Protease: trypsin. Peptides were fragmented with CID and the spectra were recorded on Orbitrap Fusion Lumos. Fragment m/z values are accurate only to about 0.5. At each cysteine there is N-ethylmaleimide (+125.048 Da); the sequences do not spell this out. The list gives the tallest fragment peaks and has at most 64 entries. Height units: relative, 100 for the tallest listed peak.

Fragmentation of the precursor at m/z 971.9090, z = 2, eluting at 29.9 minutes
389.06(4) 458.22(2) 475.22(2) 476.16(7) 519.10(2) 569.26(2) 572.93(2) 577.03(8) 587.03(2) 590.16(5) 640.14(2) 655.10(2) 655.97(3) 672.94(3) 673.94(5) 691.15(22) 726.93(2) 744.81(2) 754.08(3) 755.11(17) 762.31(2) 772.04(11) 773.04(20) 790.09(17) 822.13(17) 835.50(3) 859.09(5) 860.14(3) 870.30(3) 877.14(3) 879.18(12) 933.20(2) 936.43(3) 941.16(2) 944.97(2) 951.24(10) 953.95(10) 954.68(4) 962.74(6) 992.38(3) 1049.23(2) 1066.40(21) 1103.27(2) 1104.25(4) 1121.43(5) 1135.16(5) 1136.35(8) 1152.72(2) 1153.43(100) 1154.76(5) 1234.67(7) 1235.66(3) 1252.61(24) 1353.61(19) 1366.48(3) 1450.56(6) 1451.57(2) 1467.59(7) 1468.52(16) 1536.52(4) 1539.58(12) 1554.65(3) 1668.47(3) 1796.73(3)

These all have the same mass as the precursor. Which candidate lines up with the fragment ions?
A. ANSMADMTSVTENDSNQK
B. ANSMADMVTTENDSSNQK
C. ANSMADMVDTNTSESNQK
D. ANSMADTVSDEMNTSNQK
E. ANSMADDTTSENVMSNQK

Result: D, ANSMADTVSDEMNTSNQK. b and y ions matched: 16 for A, 14 for B, 14 for C, 26 for D and 16 for E.

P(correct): 0.99
Peaks accounted for:
389.06 → y3
475.22 → b5
476.16 → y4
572.93 → b6-NH3
590.16 → b6
691.15 → b7 or y6
762.31 → a8
772.04 → b8-H2O
773.04 → b8-NH3
790.09 → b8
822.13 → y7
877.14 → b9
879.18 → y16++
933.20 → y8-H2O
936.43 → y17++
951.24 → y8
962.74 → precursor-H2O++
992.38 → b10
1049.23 → y9-NH3
1066.40 → y9
1103.27 → b11-H2O
1104.25 → b11-NH3
1121.43 → b11
1136.35 → y10-NH3
1153.43 → y10
1252.61 → y11
1353.61 → y12
1366.48 → b13
1467.59 → b14
1468.52 → y13
1536.52 → b15-H2O
1539.58 → y14
1554.65 → b15
1668.47 → b16
1796.73 → b17